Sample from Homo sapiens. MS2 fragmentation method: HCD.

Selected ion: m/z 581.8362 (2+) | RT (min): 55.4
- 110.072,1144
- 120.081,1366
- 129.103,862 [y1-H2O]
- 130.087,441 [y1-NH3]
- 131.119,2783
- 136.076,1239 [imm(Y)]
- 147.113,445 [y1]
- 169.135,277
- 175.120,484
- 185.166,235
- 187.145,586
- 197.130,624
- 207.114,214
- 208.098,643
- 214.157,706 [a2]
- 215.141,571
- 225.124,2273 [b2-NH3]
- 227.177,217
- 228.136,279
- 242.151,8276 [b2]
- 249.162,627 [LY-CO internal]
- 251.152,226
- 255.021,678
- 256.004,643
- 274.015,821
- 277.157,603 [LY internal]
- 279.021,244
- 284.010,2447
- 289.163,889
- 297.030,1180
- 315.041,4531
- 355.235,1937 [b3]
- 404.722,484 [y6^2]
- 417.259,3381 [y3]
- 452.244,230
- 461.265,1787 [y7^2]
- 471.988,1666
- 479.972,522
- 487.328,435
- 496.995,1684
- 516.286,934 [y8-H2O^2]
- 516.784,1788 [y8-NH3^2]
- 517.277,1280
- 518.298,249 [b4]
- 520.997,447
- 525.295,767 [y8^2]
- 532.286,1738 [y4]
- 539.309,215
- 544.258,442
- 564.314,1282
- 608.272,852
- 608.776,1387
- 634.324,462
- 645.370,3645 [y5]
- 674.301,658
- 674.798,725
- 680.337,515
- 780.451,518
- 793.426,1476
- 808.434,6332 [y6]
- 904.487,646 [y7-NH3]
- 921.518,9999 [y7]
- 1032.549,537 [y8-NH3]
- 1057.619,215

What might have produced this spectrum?
* LQLYLDNRK	0.99

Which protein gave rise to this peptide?
COMM domain-containing protein 2 (COMMD2, Q86X83), residues 100 to 108.

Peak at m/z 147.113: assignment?
The peak at m/z 147.113 is assigned to y1, which represents the last residue (K), charge 1+.

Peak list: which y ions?
y1, y3, y4, y5, y6, y7 and y8.